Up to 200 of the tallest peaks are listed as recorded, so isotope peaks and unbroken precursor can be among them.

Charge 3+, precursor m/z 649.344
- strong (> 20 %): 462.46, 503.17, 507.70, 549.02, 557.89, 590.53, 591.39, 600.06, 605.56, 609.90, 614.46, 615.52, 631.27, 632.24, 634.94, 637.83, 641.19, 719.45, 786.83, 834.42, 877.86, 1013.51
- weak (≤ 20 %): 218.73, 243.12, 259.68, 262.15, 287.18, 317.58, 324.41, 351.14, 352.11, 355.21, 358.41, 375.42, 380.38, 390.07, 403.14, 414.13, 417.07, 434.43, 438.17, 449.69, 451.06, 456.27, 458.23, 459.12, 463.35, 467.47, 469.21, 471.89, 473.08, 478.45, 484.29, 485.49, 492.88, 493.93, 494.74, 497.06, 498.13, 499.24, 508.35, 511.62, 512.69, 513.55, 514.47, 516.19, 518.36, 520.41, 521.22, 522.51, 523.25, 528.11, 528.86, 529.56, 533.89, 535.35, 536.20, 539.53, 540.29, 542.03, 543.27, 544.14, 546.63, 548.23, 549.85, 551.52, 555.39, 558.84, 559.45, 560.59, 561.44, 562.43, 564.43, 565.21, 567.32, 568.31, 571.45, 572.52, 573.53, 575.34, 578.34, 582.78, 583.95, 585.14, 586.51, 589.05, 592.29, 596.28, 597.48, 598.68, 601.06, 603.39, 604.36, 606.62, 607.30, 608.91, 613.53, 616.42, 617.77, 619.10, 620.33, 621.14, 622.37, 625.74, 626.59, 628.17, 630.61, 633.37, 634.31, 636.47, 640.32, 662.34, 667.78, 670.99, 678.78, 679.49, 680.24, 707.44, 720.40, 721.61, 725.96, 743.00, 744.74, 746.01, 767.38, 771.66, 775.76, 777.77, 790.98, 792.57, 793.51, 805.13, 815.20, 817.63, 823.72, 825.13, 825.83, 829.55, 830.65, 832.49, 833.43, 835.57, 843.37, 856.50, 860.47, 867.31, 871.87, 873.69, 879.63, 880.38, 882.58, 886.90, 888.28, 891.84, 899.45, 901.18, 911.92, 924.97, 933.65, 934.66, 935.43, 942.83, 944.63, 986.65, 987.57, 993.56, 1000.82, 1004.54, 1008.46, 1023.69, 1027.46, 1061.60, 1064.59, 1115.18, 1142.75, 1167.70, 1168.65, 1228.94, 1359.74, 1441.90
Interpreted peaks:
mz,ion
262.15,y2
375.42,y3
462.46,y4
590.53,y5
719.45,y6
832.49,y7
933.65,y8
467.47,y8^2+
1004.54,y9
503.17,y9^2+
586.51,b5
829.55,b7
471.89,b8^2+
1013.51,b9
507.70,b9^2+
557.89,b10^2+
614.46,b11^2+
786.83,b14^2+
886.90,b16^2+
549.02,b10-18^2+
605.56,b11-18^2+
463.35,y4 isotope
720.40,y6 isotope
833.43,y7 isotope
Potential peptides: {"(cam)-LSKAEQDIATLEQSISR": "long shot", "LSKAEQD(cam)IATLEQSISR": "long shot", "LSKAE(cam)QDIATLEQSISR": "long shot", "LSK(cam)AEQDIATLEQSISR": "long shot"}
Positional isomers that this scan does not fully resolve.

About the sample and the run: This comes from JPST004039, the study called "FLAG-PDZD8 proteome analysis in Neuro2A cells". Species: Mus musculus. The sample: strain: Neuro2A; material: cells; extract: anti-FLAG immunoprecipitate. The proteins underwent trypsin digestion. Acquired on LTQ Orbitrap. The fragment scans are low resolution (about ±0.5 m/z).